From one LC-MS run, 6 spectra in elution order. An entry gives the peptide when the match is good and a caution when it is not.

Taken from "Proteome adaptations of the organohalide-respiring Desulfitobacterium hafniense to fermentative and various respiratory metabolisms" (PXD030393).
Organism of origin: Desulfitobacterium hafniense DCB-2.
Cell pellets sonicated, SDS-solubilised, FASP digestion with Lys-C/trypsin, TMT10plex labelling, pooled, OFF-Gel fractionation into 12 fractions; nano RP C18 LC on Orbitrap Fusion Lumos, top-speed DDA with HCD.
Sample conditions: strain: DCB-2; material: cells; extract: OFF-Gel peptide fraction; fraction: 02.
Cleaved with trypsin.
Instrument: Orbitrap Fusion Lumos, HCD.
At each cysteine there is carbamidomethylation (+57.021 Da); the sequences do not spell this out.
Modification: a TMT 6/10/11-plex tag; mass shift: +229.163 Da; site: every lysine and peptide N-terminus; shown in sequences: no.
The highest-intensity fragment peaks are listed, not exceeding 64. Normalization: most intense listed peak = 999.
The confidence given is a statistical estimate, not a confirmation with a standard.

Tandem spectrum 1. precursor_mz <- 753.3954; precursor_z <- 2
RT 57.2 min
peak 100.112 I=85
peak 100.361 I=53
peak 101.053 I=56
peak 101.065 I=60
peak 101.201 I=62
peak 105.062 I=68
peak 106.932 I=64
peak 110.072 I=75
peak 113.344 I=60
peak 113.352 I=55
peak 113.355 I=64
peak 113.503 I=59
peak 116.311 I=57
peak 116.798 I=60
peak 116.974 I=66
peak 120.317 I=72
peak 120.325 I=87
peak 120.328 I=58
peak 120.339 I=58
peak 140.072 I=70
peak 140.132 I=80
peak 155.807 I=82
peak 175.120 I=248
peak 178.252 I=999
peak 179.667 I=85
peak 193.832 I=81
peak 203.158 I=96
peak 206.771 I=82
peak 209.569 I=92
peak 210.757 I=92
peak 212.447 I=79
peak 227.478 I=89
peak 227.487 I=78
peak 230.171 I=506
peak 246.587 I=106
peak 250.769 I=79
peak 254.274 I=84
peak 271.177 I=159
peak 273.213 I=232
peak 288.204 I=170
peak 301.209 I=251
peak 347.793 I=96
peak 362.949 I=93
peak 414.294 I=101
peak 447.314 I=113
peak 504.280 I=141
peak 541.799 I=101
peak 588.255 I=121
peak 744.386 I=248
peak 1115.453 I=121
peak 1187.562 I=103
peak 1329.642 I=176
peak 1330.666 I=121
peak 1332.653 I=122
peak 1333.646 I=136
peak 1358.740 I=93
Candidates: no confident match

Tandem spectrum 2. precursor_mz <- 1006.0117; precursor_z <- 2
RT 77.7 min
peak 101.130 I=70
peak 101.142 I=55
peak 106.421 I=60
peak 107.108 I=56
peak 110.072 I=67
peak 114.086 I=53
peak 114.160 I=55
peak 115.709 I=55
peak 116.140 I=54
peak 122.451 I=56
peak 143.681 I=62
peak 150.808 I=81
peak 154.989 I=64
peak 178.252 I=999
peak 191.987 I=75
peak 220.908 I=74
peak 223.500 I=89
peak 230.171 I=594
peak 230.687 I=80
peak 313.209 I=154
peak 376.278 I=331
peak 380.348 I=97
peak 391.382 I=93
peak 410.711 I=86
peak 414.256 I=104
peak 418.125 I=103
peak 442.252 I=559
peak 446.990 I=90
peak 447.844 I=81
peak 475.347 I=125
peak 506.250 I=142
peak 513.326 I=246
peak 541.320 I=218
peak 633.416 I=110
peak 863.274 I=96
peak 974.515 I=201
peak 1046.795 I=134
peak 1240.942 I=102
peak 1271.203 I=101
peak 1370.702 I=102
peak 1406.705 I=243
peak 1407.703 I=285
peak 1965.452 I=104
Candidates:
1. M[+15.9949]EVPCCGGLESAVK, high
Chemical formula: C78[13C]8H145N19[15N]2O27S3 | Bonds covered: 5 of 13 | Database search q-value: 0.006
Peak assignments: whole tag = 230.17, y1 = 376.28, b2-CH4SO = 442.25, y2 = 475.35, b2 = 506.25, b3-CH4SO = 541.32, y4 = 633.42, y11 = 1406.71, y11 iso1 = 1407.70

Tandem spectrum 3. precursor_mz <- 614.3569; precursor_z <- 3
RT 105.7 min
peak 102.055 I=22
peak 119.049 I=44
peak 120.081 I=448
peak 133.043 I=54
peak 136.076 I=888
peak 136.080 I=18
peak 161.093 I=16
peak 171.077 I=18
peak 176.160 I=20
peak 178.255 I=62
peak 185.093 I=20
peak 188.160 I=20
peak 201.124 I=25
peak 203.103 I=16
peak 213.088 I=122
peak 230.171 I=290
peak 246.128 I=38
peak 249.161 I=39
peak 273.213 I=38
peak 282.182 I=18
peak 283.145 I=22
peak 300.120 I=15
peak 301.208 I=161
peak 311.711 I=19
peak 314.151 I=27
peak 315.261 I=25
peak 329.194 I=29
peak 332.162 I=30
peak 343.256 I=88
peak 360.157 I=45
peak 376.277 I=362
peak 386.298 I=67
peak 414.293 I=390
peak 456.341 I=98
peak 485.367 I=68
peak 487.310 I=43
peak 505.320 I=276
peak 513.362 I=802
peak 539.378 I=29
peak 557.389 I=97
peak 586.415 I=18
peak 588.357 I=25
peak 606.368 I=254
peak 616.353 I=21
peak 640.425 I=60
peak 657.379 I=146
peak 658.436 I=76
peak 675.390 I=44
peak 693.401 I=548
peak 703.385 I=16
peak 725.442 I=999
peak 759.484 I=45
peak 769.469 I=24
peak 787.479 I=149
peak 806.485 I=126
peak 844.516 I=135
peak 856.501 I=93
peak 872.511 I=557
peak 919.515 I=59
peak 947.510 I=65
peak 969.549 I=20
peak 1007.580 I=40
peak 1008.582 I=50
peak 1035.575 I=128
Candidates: none found

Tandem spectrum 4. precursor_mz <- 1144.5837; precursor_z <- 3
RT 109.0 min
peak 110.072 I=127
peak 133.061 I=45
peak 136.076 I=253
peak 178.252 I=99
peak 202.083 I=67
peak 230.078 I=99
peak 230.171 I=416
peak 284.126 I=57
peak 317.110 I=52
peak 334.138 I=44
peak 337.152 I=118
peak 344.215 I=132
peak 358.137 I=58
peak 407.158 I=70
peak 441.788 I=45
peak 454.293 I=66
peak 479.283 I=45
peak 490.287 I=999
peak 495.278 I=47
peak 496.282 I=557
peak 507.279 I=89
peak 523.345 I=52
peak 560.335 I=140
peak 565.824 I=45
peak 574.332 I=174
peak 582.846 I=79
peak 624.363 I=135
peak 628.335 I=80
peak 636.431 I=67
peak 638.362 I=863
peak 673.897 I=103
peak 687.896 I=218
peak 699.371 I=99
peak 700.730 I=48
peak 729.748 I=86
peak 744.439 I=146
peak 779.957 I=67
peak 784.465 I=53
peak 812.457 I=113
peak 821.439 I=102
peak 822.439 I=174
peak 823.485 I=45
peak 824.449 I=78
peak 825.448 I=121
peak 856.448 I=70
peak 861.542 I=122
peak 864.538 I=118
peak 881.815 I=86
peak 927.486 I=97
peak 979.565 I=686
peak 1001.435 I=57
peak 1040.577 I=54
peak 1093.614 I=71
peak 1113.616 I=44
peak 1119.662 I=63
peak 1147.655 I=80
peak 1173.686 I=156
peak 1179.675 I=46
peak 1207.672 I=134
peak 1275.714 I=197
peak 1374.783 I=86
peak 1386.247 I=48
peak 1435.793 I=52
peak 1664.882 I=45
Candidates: unassigned

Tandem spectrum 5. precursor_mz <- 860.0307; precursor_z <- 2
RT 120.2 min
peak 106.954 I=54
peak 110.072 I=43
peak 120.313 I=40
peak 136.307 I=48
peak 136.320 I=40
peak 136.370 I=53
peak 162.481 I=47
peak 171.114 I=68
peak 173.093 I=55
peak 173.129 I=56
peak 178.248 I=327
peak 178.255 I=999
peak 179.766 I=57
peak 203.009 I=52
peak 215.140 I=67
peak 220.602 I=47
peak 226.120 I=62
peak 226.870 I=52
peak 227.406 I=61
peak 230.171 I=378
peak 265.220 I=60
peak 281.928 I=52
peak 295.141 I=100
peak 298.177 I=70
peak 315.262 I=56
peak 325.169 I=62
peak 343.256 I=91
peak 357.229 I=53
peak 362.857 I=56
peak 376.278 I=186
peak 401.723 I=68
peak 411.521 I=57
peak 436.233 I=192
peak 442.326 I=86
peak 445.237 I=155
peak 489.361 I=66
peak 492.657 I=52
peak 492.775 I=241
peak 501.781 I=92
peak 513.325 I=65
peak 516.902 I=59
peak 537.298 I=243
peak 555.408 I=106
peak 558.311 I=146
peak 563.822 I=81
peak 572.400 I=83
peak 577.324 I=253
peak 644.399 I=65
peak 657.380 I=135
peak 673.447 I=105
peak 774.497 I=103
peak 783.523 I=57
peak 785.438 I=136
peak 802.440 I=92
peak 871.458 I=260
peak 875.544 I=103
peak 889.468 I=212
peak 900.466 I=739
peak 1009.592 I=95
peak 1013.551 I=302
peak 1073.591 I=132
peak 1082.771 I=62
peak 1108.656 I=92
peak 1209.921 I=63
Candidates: no confident match
Seems to contain ions of: AQEVGADIIGASALLTTTM[+15.9949]IK, charge 3, m/z 859.83; its peaks: y1 = 376.28, y2 = 489.36, b3 = 558.31, b4 = 657.38, b6 = 785.44, b7 = 900.47, b8 = 1013.55

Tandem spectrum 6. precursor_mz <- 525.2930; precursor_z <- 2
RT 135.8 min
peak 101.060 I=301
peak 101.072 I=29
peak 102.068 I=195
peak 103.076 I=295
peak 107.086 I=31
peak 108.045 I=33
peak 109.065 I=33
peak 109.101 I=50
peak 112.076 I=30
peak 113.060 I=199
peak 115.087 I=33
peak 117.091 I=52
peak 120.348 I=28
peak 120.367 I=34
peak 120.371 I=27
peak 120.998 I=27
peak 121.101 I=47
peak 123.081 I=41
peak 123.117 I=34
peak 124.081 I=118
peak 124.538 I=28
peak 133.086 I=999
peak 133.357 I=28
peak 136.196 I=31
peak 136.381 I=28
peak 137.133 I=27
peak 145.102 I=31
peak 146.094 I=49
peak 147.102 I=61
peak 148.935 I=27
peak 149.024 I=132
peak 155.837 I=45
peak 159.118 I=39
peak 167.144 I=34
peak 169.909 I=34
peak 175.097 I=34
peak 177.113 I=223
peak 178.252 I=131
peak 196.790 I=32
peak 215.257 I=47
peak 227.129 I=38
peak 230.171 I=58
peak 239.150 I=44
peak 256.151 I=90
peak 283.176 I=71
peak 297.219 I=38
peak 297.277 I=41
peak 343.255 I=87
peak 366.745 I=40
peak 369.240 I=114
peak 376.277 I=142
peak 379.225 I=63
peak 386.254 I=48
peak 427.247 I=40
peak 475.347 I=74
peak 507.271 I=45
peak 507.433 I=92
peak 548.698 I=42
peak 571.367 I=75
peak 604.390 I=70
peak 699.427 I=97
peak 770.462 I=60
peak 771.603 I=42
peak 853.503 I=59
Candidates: unassigned